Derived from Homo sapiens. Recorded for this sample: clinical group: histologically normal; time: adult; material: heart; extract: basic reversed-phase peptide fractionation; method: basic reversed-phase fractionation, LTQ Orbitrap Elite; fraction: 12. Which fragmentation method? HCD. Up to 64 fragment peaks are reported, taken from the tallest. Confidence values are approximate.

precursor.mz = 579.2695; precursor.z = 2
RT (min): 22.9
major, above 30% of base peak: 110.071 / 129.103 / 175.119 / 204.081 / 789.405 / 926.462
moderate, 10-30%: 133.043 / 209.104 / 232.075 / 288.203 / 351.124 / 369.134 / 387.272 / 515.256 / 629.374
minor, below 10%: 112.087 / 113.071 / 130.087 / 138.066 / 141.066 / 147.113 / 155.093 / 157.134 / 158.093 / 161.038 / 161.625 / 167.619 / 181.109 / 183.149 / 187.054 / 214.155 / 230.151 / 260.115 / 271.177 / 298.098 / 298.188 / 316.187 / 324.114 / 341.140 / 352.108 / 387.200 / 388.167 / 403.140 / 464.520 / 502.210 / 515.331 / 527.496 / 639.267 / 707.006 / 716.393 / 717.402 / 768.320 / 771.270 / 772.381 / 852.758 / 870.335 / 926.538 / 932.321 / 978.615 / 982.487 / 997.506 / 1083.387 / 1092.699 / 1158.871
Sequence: C(cam)AHC(cam)NQVIR (99%)
Error: +1.3 ppm
Explained intensity: 70%
Cleavages seen: 8 of 8
Source protein: PDZ and LIM domain protein 5 (PDLIM5, Q96HC4)
Location: 420-428
Species: Homo sapiens
Precursor neutral mass: 1156.524 Da
Stretches of unproven order: none
Annotated peaks:
  110.071 Imm-H
  112.087 Imm-R-NH3
  133.043 a1
  158.093 y1-NH3
  175.119 y1
  181.109 int AH-CO
  204.081 a2
  209.104 int AH
  232.075 b2
  271.177 y2-NH3
  288.203 y2
  298.098 int HC(cam)
  341.140 a3
  351.124 b3-H2O
  369.134 b3
  387.272 y3
  403.140 int C(cam)NQ
  502.210 int C(cam)NQV
  515.331 y4
  629.374 y5
  771.270 b6
  772.381 y6-NH3
  789.405 y6
  870.335 b7
  926.462 y7
  997.506 y8